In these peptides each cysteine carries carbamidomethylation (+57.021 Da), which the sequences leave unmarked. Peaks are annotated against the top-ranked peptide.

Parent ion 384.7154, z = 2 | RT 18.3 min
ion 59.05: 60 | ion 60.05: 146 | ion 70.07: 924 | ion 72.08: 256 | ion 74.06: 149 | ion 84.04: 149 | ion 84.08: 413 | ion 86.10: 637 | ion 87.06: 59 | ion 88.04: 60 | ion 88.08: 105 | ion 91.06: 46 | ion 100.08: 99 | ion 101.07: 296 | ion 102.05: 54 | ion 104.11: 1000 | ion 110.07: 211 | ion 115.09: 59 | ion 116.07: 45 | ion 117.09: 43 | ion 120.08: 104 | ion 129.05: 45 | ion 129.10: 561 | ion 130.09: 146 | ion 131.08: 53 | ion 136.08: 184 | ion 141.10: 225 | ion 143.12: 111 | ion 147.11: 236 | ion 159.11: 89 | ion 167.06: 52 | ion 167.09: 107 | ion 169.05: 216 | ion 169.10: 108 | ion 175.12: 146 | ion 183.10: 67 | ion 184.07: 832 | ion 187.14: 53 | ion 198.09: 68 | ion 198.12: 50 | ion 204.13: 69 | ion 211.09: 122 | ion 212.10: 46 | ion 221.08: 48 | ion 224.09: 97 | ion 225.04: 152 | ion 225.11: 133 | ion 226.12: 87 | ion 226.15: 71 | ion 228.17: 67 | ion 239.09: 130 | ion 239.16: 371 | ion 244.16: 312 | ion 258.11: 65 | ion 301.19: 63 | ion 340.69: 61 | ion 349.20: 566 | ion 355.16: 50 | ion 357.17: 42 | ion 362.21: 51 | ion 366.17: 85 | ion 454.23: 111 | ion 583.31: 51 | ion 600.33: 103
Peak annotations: y1 +K = 147.11, y2 +P = 244.16, y5 +QEV = 600.33, y6 2+ +P = 349.20, b2 +AP = 169.10, y1-H2O = 129.10, y1-NH3 = 130.09, y2-H2O = 226.15, y5-NH3 = 583.31, y6-NH3 2+ = 340.69, a2 = 141.10, int. PQE = 355.16, int. QEV = 357.17, int. PQEV = 454.23, imm P = 70.07, imm V = 72.08, imm E-H2O = 84.04, imm K-NH3 = 84.08, imm Q = 101.07, imm E = 102.05
Top hit: APQEVPK
Estimated probability: 0.95
Alternative assignments: none in contention
Modifications: none
Formula: C34H57N9O11
Precursor error: -2.0 ppm
Explained intensity: 42%
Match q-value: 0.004
Order taken from the database: Q3-V5

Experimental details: Conditions of this sample: genotype: wild type; material: liver. The sample was digested using trypsin. The fragments were produced by HCD.